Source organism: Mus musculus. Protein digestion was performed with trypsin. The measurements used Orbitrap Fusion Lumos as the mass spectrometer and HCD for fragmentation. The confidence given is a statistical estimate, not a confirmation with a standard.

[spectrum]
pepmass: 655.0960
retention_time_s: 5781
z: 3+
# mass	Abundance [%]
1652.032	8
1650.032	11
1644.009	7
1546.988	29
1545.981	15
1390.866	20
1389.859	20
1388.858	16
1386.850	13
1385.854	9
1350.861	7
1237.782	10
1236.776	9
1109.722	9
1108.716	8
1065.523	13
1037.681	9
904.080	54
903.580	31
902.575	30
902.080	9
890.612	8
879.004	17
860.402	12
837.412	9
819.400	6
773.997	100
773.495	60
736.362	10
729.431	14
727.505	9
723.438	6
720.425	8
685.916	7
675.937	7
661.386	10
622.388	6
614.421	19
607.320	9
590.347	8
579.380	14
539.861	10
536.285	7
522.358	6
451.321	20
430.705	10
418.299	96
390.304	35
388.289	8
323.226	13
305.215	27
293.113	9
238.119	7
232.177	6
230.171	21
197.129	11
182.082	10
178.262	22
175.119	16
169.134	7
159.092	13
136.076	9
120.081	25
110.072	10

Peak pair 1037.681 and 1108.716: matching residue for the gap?
With a residue mass of 71.037, alanine (A) matches the gap of 71.035.

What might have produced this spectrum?
  (+304.21)-IPVIQAFGILK(+304.21)R [99%]

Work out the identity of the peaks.
  175.12 y1
  890.61 y5
  1037.68 y6
  1108.72 y7
  1236.78 y8
  1545.98 y11
  773.50 y11^2
  418.30 b1
  614.42 b3
  727.51 b4
  390.30 a1
  120.08 imm(F)
  305.22 whole tag
  774.00 y11^2+i
  1109.72 y7+i
  1237.78 y8+i